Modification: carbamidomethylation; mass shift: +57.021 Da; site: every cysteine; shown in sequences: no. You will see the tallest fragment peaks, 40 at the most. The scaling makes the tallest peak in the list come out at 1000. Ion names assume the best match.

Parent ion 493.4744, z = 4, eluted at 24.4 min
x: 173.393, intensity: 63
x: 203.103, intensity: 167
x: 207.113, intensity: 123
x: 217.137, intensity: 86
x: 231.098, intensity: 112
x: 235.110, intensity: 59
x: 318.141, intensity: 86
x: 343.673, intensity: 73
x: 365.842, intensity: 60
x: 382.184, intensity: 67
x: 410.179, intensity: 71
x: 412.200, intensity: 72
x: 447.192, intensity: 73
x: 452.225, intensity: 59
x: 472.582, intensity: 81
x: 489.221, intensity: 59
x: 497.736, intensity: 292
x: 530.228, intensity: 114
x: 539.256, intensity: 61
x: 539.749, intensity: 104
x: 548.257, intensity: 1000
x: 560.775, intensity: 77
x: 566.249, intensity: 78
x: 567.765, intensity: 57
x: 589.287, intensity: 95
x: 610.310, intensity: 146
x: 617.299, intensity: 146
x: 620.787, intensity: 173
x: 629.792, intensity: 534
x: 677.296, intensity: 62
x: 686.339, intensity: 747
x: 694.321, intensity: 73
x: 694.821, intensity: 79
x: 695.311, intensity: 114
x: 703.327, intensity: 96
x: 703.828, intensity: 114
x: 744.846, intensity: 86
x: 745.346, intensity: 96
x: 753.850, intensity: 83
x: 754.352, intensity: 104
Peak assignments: 548.257: y9++, 686.339: y5, 629.792: y10++, 497.736: y8++, 620.787: y10-H2O++, 203.103: a2, 207.113: internal SF-CO, 695.311: b6-H2O, 703.828: y11++ isotope, 231.098: b2, 754.352: y12++ isotope, 539.749: y9-NH3++, 703.327: y11++, 745.346: y12-H2O++ isotope, 589.287: y4, 744.846: y12-H2O++, 753.850: y12++, 694.821: y11-H2O++ isotope, 566.249: b5, 343.673: y5++, 447.192: b4-H2O, 694.321: y11-H2O++, 412.200: y6++, 410.179: internal TGNH, 539.256: y9-H2O++, 365.842: y9+++, 489.221: prec-NH3++++, 452.225: y3, 235.110: internal SF
Peptide matches:
1) TESFTFYTGNHPHNYR - near certain
Modifications: none
Elemental formula: C89H119N25O27
Calculated mass: 1969.8707 Da
Precursor mass error: -1.1 ppm
Backbone bonds with an ion: 10 of 15
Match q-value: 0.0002
Protein: Uncharacterized protein (FEAC_24950, A0A0D8FU75)
Location: 178-193
Organism: Ferrimicrobium acidiphilum
Neutral mass: 1969.868 Da
Order not fixed by the main ion series: T1-E2, S3-F4, G9-N10, N14-R16

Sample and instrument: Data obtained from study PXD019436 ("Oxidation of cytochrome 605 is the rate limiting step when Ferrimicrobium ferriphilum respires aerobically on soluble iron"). Sample species: Ferrimicrobium acidiphilum DSM 19497. Sample details: run type: fraction series; strain: DSM 19497; material: cells; fraction: basic reverse phase fraction 10. enzyme=trypsin. MS/MS on Orbitrap Fusion, fragmentation by HCD.